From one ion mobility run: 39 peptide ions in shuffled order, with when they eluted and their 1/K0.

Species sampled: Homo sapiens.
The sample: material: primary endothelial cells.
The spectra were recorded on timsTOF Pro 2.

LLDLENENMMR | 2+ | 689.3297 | 36.1 min | 0.979
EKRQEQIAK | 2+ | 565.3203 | 0.4 min | 0.882
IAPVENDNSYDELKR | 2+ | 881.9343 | 17.9 min | 1.123
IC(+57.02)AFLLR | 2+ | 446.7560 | 37.0 min | 0.831
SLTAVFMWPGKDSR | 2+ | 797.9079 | 46.1 min | 1.127
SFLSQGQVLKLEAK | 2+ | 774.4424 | 35.2 min | 1.127
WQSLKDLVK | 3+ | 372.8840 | 30.0 min | 0.745
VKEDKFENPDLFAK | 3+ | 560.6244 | 23.2 min | 0.875
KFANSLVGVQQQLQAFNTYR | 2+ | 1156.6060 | 48.0 min | 1.273
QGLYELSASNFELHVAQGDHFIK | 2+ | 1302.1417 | 48.9 min | 1.379
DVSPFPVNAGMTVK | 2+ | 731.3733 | 39.9 min | 1.015
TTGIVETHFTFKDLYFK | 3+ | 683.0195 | 47.1 min | 0.933
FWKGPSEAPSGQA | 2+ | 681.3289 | 19.4 min | 0.940
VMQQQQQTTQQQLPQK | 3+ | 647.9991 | 10.6 min | 0.889
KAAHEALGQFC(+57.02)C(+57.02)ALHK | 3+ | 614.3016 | 17.2 min | 0.897
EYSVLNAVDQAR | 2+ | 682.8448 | 32.2 min | 0.973
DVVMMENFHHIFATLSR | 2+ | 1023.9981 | 56.1 min | 1.258
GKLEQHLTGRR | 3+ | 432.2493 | 6.6 min | 0.739
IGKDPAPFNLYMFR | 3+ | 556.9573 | 50.3 min | 0.783
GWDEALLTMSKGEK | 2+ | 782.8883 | 37.7 min | 1.091
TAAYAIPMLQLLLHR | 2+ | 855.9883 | 61.4 min | 1.184
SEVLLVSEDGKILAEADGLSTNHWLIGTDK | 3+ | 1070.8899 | 56.6 min | 1.278
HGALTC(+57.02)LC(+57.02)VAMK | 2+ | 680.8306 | 26.6 min | 0.992
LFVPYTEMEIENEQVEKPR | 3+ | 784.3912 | 43.3 min | 1.022
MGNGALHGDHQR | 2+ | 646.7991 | 5.8 min | 0.981
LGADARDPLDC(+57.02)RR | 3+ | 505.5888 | 13.2 min | 0.806
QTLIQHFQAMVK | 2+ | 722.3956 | 40.7 min | 1.051
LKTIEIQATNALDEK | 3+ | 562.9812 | 28.7 min | 0.798
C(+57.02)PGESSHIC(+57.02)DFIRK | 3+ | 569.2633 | 19.3 min | 0.837
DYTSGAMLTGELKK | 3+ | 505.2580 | 25.8 min | 0.846
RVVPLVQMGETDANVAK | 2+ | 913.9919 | 30.0 min | 1.198
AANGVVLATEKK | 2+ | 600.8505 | 10.7 min | 0.963
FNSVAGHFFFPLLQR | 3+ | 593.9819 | 58.0 min | 0.802
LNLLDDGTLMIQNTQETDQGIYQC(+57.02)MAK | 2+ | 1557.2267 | 56.9 min | 1.476
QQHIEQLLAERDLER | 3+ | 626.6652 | 25.9 min | 0.914
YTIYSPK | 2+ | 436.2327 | 16.1 min | 0.821
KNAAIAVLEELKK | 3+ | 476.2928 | 33.8 min | 0.809
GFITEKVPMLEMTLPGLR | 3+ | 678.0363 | 59.3 min | 0.852
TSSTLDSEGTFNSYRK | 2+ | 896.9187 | 16.2 min | 1.128